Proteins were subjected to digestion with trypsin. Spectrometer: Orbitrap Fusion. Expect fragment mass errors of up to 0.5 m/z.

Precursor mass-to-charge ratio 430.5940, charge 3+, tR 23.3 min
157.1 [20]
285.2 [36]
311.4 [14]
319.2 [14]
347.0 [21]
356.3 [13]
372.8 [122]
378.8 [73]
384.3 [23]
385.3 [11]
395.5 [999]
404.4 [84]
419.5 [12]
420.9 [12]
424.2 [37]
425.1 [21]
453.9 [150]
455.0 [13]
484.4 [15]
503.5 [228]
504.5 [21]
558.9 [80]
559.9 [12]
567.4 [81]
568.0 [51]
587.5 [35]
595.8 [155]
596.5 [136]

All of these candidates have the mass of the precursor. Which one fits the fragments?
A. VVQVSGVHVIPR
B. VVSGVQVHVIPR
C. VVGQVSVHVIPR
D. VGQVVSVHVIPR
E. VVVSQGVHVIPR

Answer D: VGQVVSVHVIPR. In terms of matched b and y ions, the counts are 4 for A, 5 for B, 7 for C, 11 for D and 4 for E.

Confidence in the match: high
Explained peaks: y7++ at 404.4, y8++ at 453.9, y9++ at 503.5, y10++ at 567.4, y10+++ at 378.8, y11++ at 595.8, b3 at 285.2, b4 at 384.3